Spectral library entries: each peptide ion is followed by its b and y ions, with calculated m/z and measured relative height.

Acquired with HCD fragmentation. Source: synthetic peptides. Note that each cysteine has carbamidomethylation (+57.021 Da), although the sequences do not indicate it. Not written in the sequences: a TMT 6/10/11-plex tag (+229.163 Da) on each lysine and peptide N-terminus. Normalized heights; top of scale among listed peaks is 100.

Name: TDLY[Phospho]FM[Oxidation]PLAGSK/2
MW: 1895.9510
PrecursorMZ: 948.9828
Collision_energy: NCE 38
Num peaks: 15
331.2179 22 b1
376.2757 33 y1
446.2448 100 b2
463.3078 20 y2
520.3292 49 y3
559.3289 35 b3
591.3663 40 y4
704.4504 6 y5
801.5032 75 y6
802.3586 34 b4
948.5386 4 y7
949.4269 29 b5
1095.6069 2 y8
1096.4624 7 b6
1306.5992 1 b8

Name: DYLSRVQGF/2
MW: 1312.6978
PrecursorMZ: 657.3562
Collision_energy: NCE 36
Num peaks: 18
166.0863 26 y1
223.1077 14 y2
345.1971 58 b1
351.1663 7 y3
432.7425 33 b5^2+
450.2347 3 y4
482.2767 5 b6^2+
508.2605 48 b2
546.3060 16 b7^2+
574.8167 14 b8^2+
606.3358 7 y5
621.3445 74 b3
693.3679 17 y6
708.3766 29 b4
806.4519 21 y7
864.4777 4 b5
963.5461 4 b6
969.5153 100 y8

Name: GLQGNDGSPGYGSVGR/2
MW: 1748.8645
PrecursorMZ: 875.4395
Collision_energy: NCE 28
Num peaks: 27
175.1190 11 y1
232.1404 7 y2
287.1917 9 b1
331.2088 3 y3
400.2757 22 b2
418.2408 3 y4
475.2623 8 y5
528.3343 23 b3
585.3558 5 b4
638.3256 3 y6
695.3471 1 y7
699.3987 7 b5
792.3999 25 y8
814.4257 100 b6
871.4471 6 b7
879.4319 3 y9
936.4534 89 y10
958.4791 30 b8
1051.4803 2 y11
1112.5533 3 b10
1165.5232 2 y12
1222.5447 7 y13
1332.6382 2 b12
1350.6033 3 y14
1419.6702 2 b13
1463.6874 1 y15
1575.7600 1 b15

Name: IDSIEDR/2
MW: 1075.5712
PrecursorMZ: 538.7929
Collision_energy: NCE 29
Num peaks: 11
175.1190 93 y1
290.1459 100 y2
343.2543 12 b1
419.1885 2 y3
458.2812 51 b2
545.3132 14 b3
619.3046 49 y5
658.3973 26 b4
734.3315 15 y6
787.4399 96 b5
902.4669 84 b6

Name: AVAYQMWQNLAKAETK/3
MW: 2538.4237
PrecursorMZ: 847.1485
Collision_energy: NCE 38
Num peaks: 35
301.2073 100 b1
376.2757 48 y1
400.2757 88 b2
471.3128 90 b3
477.3234 48 y2
517.8342 18 y5^2+
553.3527 24 y6^2+
606.3660 37 y3
609.8947 14 y7^2+
634.3762 50 b4
666.9162 16 y8^2+
677.4031 52 y4
730.9455 11 y9^2+
762.4348 70 b5
823.9852 13 y10^2+
889.5054 12 y11^2+
893.4752 48 b6
932.0212 10 b12^2+
953.5347 7 y12^2+
967.5397 6 b13^2+
1032.0610 6 b14^2+
1034.6610 15 y5
1035.0663 9 y13^2+
1070.5848 9 y14^2+
1079.5546 11 b7
1082.5848 1 b15^2+
1105.6981 18 y6
1120.1191 4 y15^2+
1207.6132 6 b8
1218.7822 5 y7
1321.6560 5 b9
1332.8251 7 y8
1434.7401 3 b10
1460.8837 3 y9
1505.7772 3 b11

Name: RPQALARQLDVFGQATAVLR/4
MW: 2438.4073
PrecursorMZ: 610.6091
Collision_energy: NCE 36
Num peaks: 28
175.1190 19 y1
384.2384 4 b8^3+
386.2713 4 b1
387.2714 8 y3
458.3085 12 y4
460.2754 69 b10^3+
493.2982 8 b11^3+
542.3210 8 b12^3+
559.3562 23 y5
561.3282 19 b13^3+
604.0143 23 b14^3+
611.3827 100 b3
627.6934 8 b15^3+
630.3933 27 y6
661.3760 8 b16^3+
685.3884 8 y19^3+
689.9095 23 b10^2+
739.4437 12 b11^2+
758.4519 12 y7
812.9779 8 b12^2+
815.4734 23 y8
841.4886 8 b13^2+
905.5179 8 b14^2+
941.0364 4 b15^2+
962.5418 12 y9
991.5603 4 b16^2+
1027.5789 8 y19^2+
1061.6102 19 y10

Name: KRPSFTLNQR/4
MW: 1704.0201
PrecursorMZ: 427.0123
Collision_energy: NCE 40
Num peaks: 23
175.1190 100 y1
248.5146 4 b2^3+
280.8655 7 b3^3+
294.2177 8 b1^2+
303.1775 23 y2
309.8762 7 b4^3+
358.8990 5 b5^3+
372.2682 4 b2^2+
392.5815 16 b6^3+
417.2205 70 y3
420.7946 3 b3^2+
464.3106 10 b4^2+
468.2906 8 b8^3+
510.9767 4 b9^3+
530.3045 52 y4
537.8448 9 b5^2+
588.3687 18 b6^2+
631.3522 32 y5
644.9107 5 b7^2+
701.9322 3 b8^2+
778.4206 12 y6
865.4526 10 y7
962.5054 22 y8

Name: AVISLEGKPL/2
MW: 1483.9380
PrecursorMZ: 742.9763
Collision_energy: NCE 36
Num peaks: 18
229.1547 11 y2
301.2073 59 b1
400.2757 71 b2
513.3598 44 b3
586.4125 5 y3
600.3918 26 b4
628.9026 100 b8^2+
643.4340 28 y4
677.4290 4 b9^2+
713.4759 13 b5
772.4766 15 y5
842.5185 20 b6
885.5607 8 y6
899.5400 8 b7
972.5927 23 y7
1085.6768 16 y8
1184.7452 8 y9
1256.7979 3 b8

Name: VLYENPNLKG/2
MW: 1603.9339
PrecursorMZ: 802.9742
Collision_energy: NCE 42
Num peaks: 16
329.2386 100 b1
433.2972 32 y2
442.3227 63 b2
546.3813 17 y3
605.3860 26 b3
660.4242 6 y4
734.4286 28 b4
757.4769 37 y5
848.4716 21 b5
871.5199 8 y6
945.5243 2 b6
1000.5625 4 y7
1059.5673 5 b7
1163.6259 3 y8
1172.6512 1 b8
1276.7098 2 y9

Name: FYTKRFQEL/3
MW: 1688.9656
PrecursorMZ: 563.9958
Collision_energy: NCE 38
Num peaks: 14
132.1019 46 y1
261.1445 5 y2
377.2386 63 b1
389.2031 5 y3
499.8074 100 b4^2+
525.3189 20 y6^2+
540.3019 51 b2
575.8427 15 y7^2+
577.8580 15 b5^2+
641.3496 12 b3
651.3922 44 b6^2+
657.3744 73 y8^2+
692.3726 12 y5
1313.7415 7 y8

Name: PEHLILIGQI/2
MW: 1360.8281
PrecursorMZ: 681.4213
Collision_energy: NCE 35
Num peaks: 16
132.1019 1 y1
260.1605 5 y2
317.1819 5 y3
410.2499 100 b5^2+
430.2660 2 y4
456.2656 7 b2
466.7920 49 b6^2+
523.3340 3 b7^2+
551.8447 4 b8^2+
593.3245 36 b3
615.8740 2 b9^2+
706.4086 40 b4
819.4926 30 b5
932.5767 20 b6
1045.6608 4 b7
1102.6823 3 b8

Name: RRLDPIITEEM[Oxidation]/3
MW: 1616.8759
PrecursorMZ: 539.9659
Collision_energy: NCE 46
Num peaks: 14
166.0532 25 y1
271.6898 7 b2^2+
295.0958 1 y2
328.2319 7 b3^2+
385.7454 100 b4^2+
434.2717 8 b5^2+
490.8138 12 b6^2+
542.3724 2 b2
547.3558 3 b7^2+
597.8796 1 b8^2+
655.4565 3 b3
770.4835 8 b4
867.5362 1 b5
980.6202 1 b6